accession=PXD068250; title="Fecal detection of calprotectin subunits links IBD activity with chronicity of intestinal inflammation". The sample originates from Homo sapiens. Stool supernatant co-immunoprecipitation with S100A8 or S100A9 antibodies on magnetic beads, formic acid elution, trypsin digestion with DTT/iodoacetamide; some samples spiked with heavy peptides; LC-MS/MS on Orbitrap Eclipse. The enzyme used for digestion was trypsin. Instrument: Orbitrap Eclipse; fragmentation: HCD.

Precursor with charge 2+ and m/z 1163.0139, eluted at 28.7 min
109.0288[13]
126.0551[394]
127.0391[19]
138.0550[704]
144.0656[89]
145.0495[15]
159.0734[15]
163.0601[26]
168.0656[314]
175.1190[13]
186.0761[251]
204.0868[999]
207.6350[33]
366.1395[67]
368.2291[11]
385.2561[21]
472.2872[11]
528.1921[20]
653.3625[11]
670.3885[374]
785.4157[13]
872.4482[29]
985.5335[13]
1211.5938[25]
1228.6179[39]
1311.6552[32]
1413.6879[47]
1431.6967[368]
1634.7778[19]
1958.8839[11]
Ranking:
1) EN(HexNAc3Hex3)ISDPTSPLR selected as M+1: 0.90
Modified residues: an N-glycan of composition HexNAc3Hex3 on N2 | Chemical formula: C93H154N18O50 | Calculated mass: 2323.0061 Da | Share of listed intensity explained: 85% | Backbone bonds with an ion: 7 of 10 | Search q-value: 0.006 | Protein: Immunoglobulin J chain (JCHAIN, P01591) | Observed mass: 2324.013 Da (M+1 peak) | Order taken from the database: E1-N2, P6-T7, P9-L10
Peaks accounted for: y1 (175.1190), y3 (385.2561), y4 (472.2872), y6 (670.3885), y7 (785.4157), y8 (872.4482), y9 (985.5335), y3-NH3 (368.2291), y6-NH3 (653.3625), HexNAc fragment (138.0550), HexNAc fragment (144.0656), HexNAc-2H2O (168.0656), HexNAc-H2O (186.0761), HexNAc (204.0868), HexHexNAc (366.1395), Hex2HexNAc (528.1921), Y0 (1228.6179), Y1 (1431.6967), Y2 (1634.7778), Y4 (1958.8839)